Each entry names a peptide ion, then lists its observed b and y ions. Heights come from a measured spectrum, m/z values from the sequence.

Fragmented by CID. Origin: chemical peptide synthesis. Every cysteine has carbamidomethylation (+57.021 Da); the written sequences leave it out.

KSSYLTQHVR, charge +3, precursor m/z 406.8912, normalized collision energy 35
x:137.60, rel:1, ion:y_2(2+)
x:152.09, rel:1, ion:b_3(2+)
x:175.12, rel:10, ion:y_1
x:206.13, rel:7, ion:y_3(2+)
x:216.13, rel:1, ion:b_2
x:270.16, rel:3, ion:y_4(2+)
x:274.19, rel:14, ion:y_2
x:290.16, rel:1, ion:b_5(2+)
x:303.17, rel:2, ion:b_3
x:320.68, rel:12, ion:y_5(2+)
x:340.68, rel:4, ion:b_6(2+)
x:377.22, rel:9, ion:y_6(2+)
x:411.25, rel:23, ion:y_3
x:458.75, rel:8, ion:y_7(2+)
x:466.23, rel:6, ion:b_4
x:473.24, rel:6, ion:b_8(2+)
x:502.27, rel:25, ion:y_8(2+)
x:522.78, rel:7, ion:b_9(2+)
x:539.30, rel:21, ion:y_4
x:545.79, rel:100, ion:y_9(2+)
x:579.31, rel:10, ion:b_5
x:640.35, rel:16, ion:y_5
x:680.36, rel:3, ion:b_6
x:753.44, rel:5, ion:y_6
x:808.42, rel:2, ion:b_7
x:916.50, rel:3, ion:y_7
x:945.48, rel:1, ion:b_8
x:1003.53, rel:1, ion:y_8
x:1044.55, rel:1, ion:b_9

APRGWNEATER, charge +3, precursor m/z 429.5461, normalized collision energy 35
x:169.10, rel:1, ion:b_2
x:175.12, rel:4, ion:y_1
x:191.61, rel:1, ion:b_4(2+)
x:203.11, rel:4, ion:y_3(2+)
x:238.63, rel:5, ion:y_4(2+)
x:284.65, rel:7, ion:b_5(2+)
x:303.15, rel:1, ion:y_5(2+)
x:304.16, rel:11, ion:y_2
x:325.20, rel:1, ion:b_3
x:341.67, rel:13, ion:b_6(2+)
x:360.17, rel:6, ion:y_6(2+)
x:382.22, rel:1, ion:b_4
x:405.21, rel:85, ion:y_3
x:406.20, rel:100, ion:b_7(2+)
x:441.71, rel:18, ion:b_8(2+)
x:453.21, rel:1, ion:y_7(2+)
x:476.25, rel:82, ion:y_4
x:481.72, rel:1, ion:y_8(2+)
x:492.24, rel:4, ion:b_9(2+)
x:556.76, rel:1, ion:b_10(2+)
x:559.77, rel:4, ion:y_9(2+)
x:568.30, rel:11, ion:b_5
x:605.29, rel:18, ion:y_5
x:608.30, rel:6, ion:y_10(2+)
x:682.34, rel:7, ion:b_6
x:719.33, rel:2, ion:y_6
x:811.38, rel:4, ion:b_7
x:882.42, rel:1, ion:b_8

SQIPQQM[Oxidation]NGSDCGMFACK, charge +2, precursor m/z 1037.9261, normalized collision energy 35
x:307.14, rel:1, ion:y_2
x:329.18, rel:1, ion:b_3
x:378.18, rel:2, ion:y_3
x:426.23, rel:1, ion:b_4
x:525.25, rel:3, ion:y_4
x:538.20, rel:1, ion:y_9(2+)
x:554.29, rel:1, ion:b_5
x:623.74, rel:1, ion:y_11(2+)
x:656.29, rel:1, ion:y_5
x:682.35, rel:1, ion:b_6
x:697.25, rel:1, ion:y_12(2+)
x:713.31, rel:4, ion:y_6
x:761.28, rel:2, ion:y_13(2+)
x:825.31, rel:1, ion:y_14(2+)
x:829.39, rel:1, ion:b_7
x:873.84, rel:100, ion:y_15(2+)
x:930.38, rel:18, ion:y_16(2+)
x:943.43, rel:1, ion:b_8
x:988.37, rel:3, ion:y_8
x:994.41, rel:4, ion:y_17(2+)
x:1000.45, rel:1, ion:b_9
x:1075.40, rel:1, ion:y_9
x:1087.48, rel:1, ion:b_10
x:1132.42, rel:1, ion:y_10
x:1202.51, rel:1, ion:b_11
x:1246.46, rel:3, ion:y_11
x:1362.54, rel:1, ion:b_12
x:1393.50, rel:1, ion:y_12
x:1419.56, rel:1, ion:b_13
x:1521.56, rel:1, ion:y_13
x:1550.60, rel:1, ion:b_14
x:1649.62, rel:1, ion:y_14
x:1697.67, rel:1, ion:b_15
x:1746.67, rel:6, ion:y_15
x:1768.71, rel:1, ion:b_16
x:1859.75, rel:1, ion:y_16
x:1928.74, rel:1, ion:b_17

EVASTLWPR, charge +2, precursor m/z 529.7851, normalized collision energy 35
x:175.12, rel:7, ion:y_1
x:229.12, rel:8, ion:b_2
x:272.17, rel:100, ion:y_2
x:286.17, rel:1, ion:y_4(2+)
x:300.16, rel:5, ion:b_3
x:380.21, rel:3, ion:y_6(2+)
x:387.19, rel:2, ion:b_4
x:415.73, rel:13, ion:y_7(2+)
x:458.25, rel:84, ion:y_3
x:465.26, rel:7, ion:y_8(2+)
x:488.24, rel:3, ion:b_5
x:571.34, rel:21, ion:y_4
x:601.32, rel:13, ion:b_6
x:672.38, rel:21, ion:y_5
x:759.41, rel:15, ion:y_6
x:787.40, rel:14, ion:b_7
x:830.45, rel:28, ion:y_7
x:884.45, rel:4, ion:b_8

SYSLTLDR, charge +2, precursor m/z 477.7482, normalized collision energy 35
x:175.12, rel:3, ion:y_1
x:251.10, rel:32, ion:b_2
x:252.64, rel:1, ion:y_4(2+)
x:290.15, rel:5, ion:y_2
x:309.18, rel:1, ion:y_5(2+)
x:338.13, rel:10, ion:b_3
x:352.70, rel:3, ion:y_6(2+)
x:403.23, rel:14, ion:y_3
x:434.23, rel:7, ion:y_7(2+)
x:451.22, rel:7, ion:b_4
x:504.28, rel:30, ion:y_4
x:552.27, rel:6, ion:b_5
x:617.36, rel:16, ion:y_5
x:665.35, rel:3, ion:b_6
x:704.39, rel:100, ion:y_6
x:780.38, rel:2, ion:b_7
x:867.46, rel:1, ion:y_7

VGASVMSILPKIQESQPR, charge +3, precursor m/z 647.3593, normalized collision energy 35
x:228.13, rel:1, ion:b_3
x:244.13, rel:1, ion:y_4(2+)
x:272.17, rel:3, ion:y_2
x:315.17, rel:2, ion:b_4
x:400.23, rel:1, ion:y_3
x:414.23, rel:5, ion:b_5
x:429.23, rel:1, ion:y_7(2+)
x:487.26, rel:3, ion:y_4
x:493.27, rel:2, ion:y_8(2+)
x:541.80, rel:48, ion:y_9(2+)
x:542.32, rel:48, ion:b_11(2+)
x:545.28, rel:4, ion:b_6
x:598.34, rel:21, ion:y_10(2+)
x:598.86, rel:17, ion:b_12(2+)
x:616.30, rel:5, ion:y_5
x:632.31, rel:11, ion:b_7
x:654.89, rel:9, ion:y_11(2+)
x:662.89, rel:1, ion:b_13(2+)
x:698.40, rel:47, ion:y_12(2+)
x:727.41, rel:8, ion:b_14(2+)
x:744.36, rel:5, ion:y_6
x:745.39, rel:5, ion:b_8
x:763.92, rel:100, ion:y_13(2+)
x:770.92, rel:1, ion:b_15(2+)
x:813.46, rel:22, ion:y_14(2+)
x:834.95, rel:3, ion:b_16(2+)
x:856.97, rel:30, ion:y_15(2+)
x:857.45, rel:30, ion:y_7
x:858.48, rel:9, ion:b_9
x:883.48, rel:6, ion:b_17(2+)
x:892.49, rel:15, ion:y_16(2+)
x:921.00, rel:24, ion:y_17(2+)
x:955.53, rel:1, ion:b_10
x:985.54, rel:1, ion:y_8
x:1082.60, rel:3, ion:y_9
x:1083.62, rel:2, ion:b_11
x:1195.68, rel:1, ion:y_10
x:1196.71, rel:1, ion:b_12
x:1324.77, rel:1, ion:b_13
x:1395.80, rel:1, ion:y_12

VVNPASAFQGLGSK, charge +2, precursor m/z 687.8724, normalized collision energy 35
x:199.14, rel:2, ion:b_2
x:234.14, rel:1, ion:y_2
x:291.17, rel:5, ion:y_3
x:313.19, rel:17, ion:b_3
x:368.70, rel:1, ion:y_7(2+)
x:404.22, rel:1, ion:y_8(2+)
x:404.25, rel:1, ion:y_4
x:410.24, rel:1, ion:b_4
x:447.74, rel:1, ion:y_9(2+)
x:461.27, rel:8, ion:y_5
x:481.28, rel:3, ion:b_5
x:483.26, rel:1, ion:y_10(2+)
x:531.78, rel:19, ion:y_11(2+)
x:568.31, rel:4, ion:b_6
x:588.80, rel:100, ion:y_12(2+)
x:589.33, rel:100, ion:y_6
x:638.34, rel:3, ion:y_13(2+)
x:639.35, rel:6, ion:b_7
x:736.40, rel:16, ion:y_7
x:786.41, rel:2, ion:b_8
x:807.44, rel:12, ion:y_8
x:894.47, rel:16, ion:y_9
x:914.47, rel:5, ion:b_9
x:965.51, rel:5, ion:y_10
x:971.49, rel:1, ion:b_10
x:1062.56, rel:80, ion:y_11
x:1084.58, rel:6, ion:b_11
x:1141.60, rel:1, ion:b_12
x:1176.60, rel:27, ion:y_12
x:1228.63, rel:5, ion:b_13
x:1275.67, rel:1, ion:y_13

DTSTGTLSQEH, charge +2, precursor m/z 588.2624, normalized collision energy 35
x:217.08, rel:13, ion:b_2
x:285.12, rel:6, ion:y_2
x:304.11, rel:2, ion:b_3
x:307.15, rel:1, ion:y_5(2+)
x:357.67, rel:1, ion:y_6(2+)
x:386.19, rel:1, ion:y_7(2+)
x:405.16, rel:7, ion:b_4
x:413.18, rel:18, ion:y_3
x:436.71, rel:4, ion:y_8(2+)
x:462.18, rel:37, ion:b_5
x:480.23, rel:60, ion:y_9(2+)
x:500.21, rel:100, ion:y_4
x:530.75, rel:6, ion:y_10(2+)
x:563.23, rel:15, ion:b_6
x:613.29, rel:46, ion:y_5
x:676.31, rel:30, ion:b_7
x:714.34, rel:31, ion:y_6
x:763.35, rel:12, ion:b_8
x:771.36, rel:81, ion:y_7
x:872.41, rel:37, ion:y_8
x:891.41, rel:6, ion:b_9
x:959.44, rel:41, ion:y_9
x:1020.45, rel:5, ion:b_10

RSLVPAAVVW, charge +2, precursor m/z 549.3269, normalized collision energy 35
x:205.10, rel:43, ion:y_1
x:244.14, rel:14, ion:b_2
x:277.18, rel:1, ion:b_5(2+)
x:304.17, rel:33, ion:y_2
x:348.21, rel:1, ion:b_7(2+)
x:357.22, rel:1, ion:b_3
x:397.75, rel:28, ion:b_8(2+)
x:403.23, rel:3, ion:y_3
x:447.28, rel:100, ion:b_9(2+)
x:456.29, rel:29, ion:b_4
x:474.27, rel:1, ion:y_4
x:624.38, rel:2, ion:b_6
x:642.36, rel:17, ion:y_6
x:695.42, rel:8, ion:b_7
x:741.43, rel:2, ion:y_7
x:794.49, rel:58, ion:b_8
x:854.51, rel:47, ion:y_8
x:893.56, rel:80, ion:b_9

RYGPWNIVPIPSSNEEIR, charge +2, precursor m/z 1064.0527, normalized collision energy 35
x:320.17, rel:2, ion:b_2
x:377.19, rel:1, ion:b_3
x:417.25, rel:9, ion:y_3
x:474.25, rel:1, ion:b_4
x:522.77, rel:1, ion:y_9(2+)
x:542.29, rel:1, ion:b_9(2+)
x:546.29, rel:3, ion:y_4
x:571.30, rel:1, ion:y_10(2+)
x:620.83, rel:1, ion:y_11(2+)
x:647.36, rel:1, ion:b_11(2+)
x:660.33, rel:9, ion:b_5
x:660.33, rel:9, ion:y_5
x:677.37, rel:5, ion:y_12(2+)
x:734.39, rel:1, ion:b_13(2+)
x:734.39, rel:1, ion:y_13(2+)
x:747.36, rel:8, ion:y_6
x:774.37, rel:14, ion:b_6
x:791.41, rel:1, ion:b_14(2+)
x:827.43, rel:1, ion:y_14(2+)
x:834.40, rel:4, ion:y_7
x:887.45, rel:20, ion:b_7
x:904.47, rel:2, ion:y_16(2+)
x:931.45, rel:36, ion:y_8
x:977.00, rel:3, ion:b_17(2+)
x:986.52, rel:100, ion:b_8
x:1044.53, rel:6, ion:y_9
x:1083.57, rel:3, ion:b_9
x:1141.58, rel:83, ion:y_10
x:1196.66, rel:74, ion:b_10
x:1240.65, rel:33, ion:y_11
x:1293.71, rel:3, ion:b_11
x:1353.74, rel:15, ion:y_12
x:1380.74, rel:7, ion:b_12
x:1467.77, rel:12, ion:b_13
x:1467.78, rel:12, ion:y_13
x:1581.82, rel:7, ion:b_14
x:1653.86, rel:2, ion:y_14
x:1710.86, rel:25, ion:b_15
x:1750.91, rel:4, ion:y_15
x:1807.93, rel:14, ion:y_16
x:1839.90, rel:62, ion:b_16
x:1952.99, rel:20, ion:b_17
x:1971.00, rel:16, ion:y_17

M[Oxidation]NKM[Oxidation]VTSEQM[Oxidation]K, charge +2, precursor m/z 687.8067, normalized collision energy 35
x:262.09, rel:9, ion:b_2
x:294.15, rel:26, ion:y_2
x:390.18, rel:11, ion:b_3
x:422.21, rel:18, ion:y_3
x:537.22, rel:17, ion:b_4
x:541.24, rel:8, ion:b_9(2+)
x:551.25, rel:9, ion:y_4
x:557.27, rel:34, ion:y_9(2+)
x:614.29, rel:21, ion:y_10(2+)
x:614.75, rel:8, ion:b_10(2+)
x:636.28, rel:35, ion:b_5
x:638.28, rel:100, ion:y_5
x:739.33, rel:44, ion:y_6
x:838.40, rel:55, ion:y_7
x:953.41, rel:10, ion:b_8
x:985.43, rel:48, ion:y_8
x:1113.53, rel:13, ion:y_9
x:1227.57, rel:5, ion:y_10

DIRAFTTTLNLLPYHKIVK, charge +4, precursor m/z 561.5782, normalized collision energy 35
x:163.12, rel:1, ion:y_4(3+)
x:180.14, rel:1, ion:y_3(2+)
x:193.11, rel:1, ion:b_3(2+)
x:229.12, rel:16, ion:b_2
x:244.18, rel:6, ion:y_4(2+)
x:246.18, rel:4, ion:y_2
x:263.17, rel:1, ion:y_6(3+)
x:302.17, rel:8, ion:b_5(2+)
x:333.21, rel:2, ion:y_8(3+)
x:352.69, rel:10, ion:b_6(2+)
x:359.27, rel:2, ion:y_3
x:385.22, rel:8, ion:b_3
x:394.24, rel:20, ion:y_6(2+)
x:403.21, rel:14, ion:b_7(2+)
x:408.92, rel:8, ion:y_10(3+)
x:442.77, rel:39, ion:y_7(2+)
x:453.74, rel:8, ion:b_8(2+)
x:480.30, rel:32, ion:y_12(3+)
x:487.36, rel:18, ion:y_4
x:499.31, rel:42, ion:y_8(2+)
x:510.28, rel:23, ion:b_9(2+)
x:513.98, rel:43, ion:y_13(3+)
x:547.66, rel:68, ion:y_14(3+)
x:567.30, rel:6, ion:b_10(2+)
x:586.32, rel:6, ion:b_15(3+)
x:596.69, rel:5, ion:y_15(3+)
x:603.32, rel:19, ion:b_5
x:612.88, rel:100, ion:y_10(2+)
x:620.36, rel:11, ion:y_16(3+)
x:623.84, rel:16, ion:b_11(2+)
x:624.42, rel:16, ion:y_5
x:669.42, rel:88, ion:y_11(2+)
x:672.40, rel:44, ion:y_17(3+)
x:680.39, rel:10, ion:b_12(2+)
x:704.37, rel:34, ion:b_6
x:719.94, rel:94, ion:y_12(2+)
x:728.91, rel:23, ion:b_13(2+)
x:770.47, rel:29, ion:y_13(2+)
x:787.48, rel:8, ion:y_6
x:805.42, rel:10, ion:b_7
x:810.44, rel:3, ion:b_14(2+)
x:820.99, rel:16, ion:y_14(2+)
x:884.54, rel:12, ion:y_7
x:894.52, rel:16, ion:y_15(2+)
x:906.47, rel:13, ion:b_8
x:943.02, rel:1, ion:b_16(2+)
x:997.62, rel:1, ion:y_8
x:999.56, rel:1, ion:b_17(2+)
x:1019.55, rel:2, ion:b_9
x:1133.59, rel:1, ion:b_10
x:1246.68, rel:1, ion:b_11